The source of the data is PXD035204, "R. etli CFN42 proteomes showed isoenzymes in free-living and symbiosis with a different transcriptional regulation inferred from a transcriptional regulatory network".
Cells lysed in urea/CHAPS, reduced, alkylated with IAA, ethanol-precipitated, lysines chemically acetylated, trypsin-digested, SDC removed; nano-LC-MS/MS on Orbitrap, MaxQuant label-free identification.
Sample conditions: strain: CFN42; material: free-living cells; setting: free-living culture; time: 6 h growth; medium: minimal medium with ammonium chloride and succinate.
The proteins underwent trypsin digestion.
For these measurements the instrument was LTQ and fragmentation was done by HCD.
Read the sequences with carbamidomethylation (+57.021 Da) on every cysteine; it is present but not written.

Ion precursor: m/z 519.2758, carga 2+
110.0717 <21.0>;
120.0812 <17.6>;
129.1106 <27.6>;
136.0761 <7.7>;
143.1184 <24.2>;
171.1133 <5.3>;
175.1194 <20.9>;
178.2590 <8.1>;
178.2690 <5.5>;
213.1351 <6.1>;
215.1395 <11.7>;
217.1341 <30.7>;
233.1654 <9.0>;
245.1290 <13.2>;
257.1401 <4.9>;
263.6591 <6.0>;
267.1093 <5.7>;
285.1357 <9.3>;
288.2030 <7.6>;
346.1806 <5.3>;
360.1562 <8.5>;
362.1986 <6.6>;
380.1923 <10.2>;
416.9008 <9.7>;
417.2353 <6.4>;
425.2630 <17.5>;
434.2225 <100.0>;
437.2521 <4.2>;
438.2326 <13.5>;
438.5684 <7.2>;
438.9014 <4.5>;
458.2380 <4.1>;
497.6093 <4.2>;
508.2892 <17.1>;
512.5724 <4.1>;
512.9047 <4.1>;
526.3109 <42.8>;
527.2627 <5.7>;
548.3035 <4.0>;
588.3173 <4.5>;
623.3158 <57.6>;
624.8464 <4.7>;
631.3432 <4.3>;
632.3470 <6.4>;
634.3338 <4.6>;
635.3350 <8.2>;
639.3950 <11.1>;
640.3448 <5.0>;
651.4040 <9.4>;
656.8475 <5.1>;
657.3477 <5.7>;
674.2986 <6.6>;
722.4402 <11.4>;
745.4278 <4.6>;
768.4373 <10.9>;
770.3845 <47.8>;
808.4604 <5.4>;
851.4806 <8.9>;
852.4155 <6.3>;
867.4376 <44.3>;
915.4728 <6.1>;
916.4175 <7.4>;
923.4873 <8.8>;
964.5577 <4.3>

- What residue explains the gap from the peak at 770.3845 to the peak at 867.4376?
  The residue mass of proline (P) is 97.0528, which matches the gap of 97.0531.

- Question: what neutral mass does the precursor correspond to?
  The m/z less the proton mass (1.00728), all multiplied by 2, is 1036.537 Da.

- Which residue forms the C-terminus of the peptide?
  R = arginine.

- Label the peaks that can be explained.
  {"175.1194": "y1", "437.2521": "y3", "508.2892": "y4", "623.3158": "y5", "770.3845": "y6", "867.4376": "y7", "434.2225": "y7++", "171.1133": "b2", "143.1184": "a2", "217.1341": "int(PF-CO)", "245.1290": "int(PF)", "360.1562": "int(PFD)", "120.0812": "immonium F", "136.0761": "immonium Y"}

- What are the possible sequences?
  GLPFDAVYR
Confidence in the match: 0.99
Likely interfering peptide: LEHFIM(+15.99)ELTHLR, charge 3, m/z 518.94; its peaks: y2 288.2030, b3 380.1923, y3 425.2630, y4 526.3109, b4 527.2627, y5 639.3950, b5 640.3448, y6 768.4373, y7 915.4728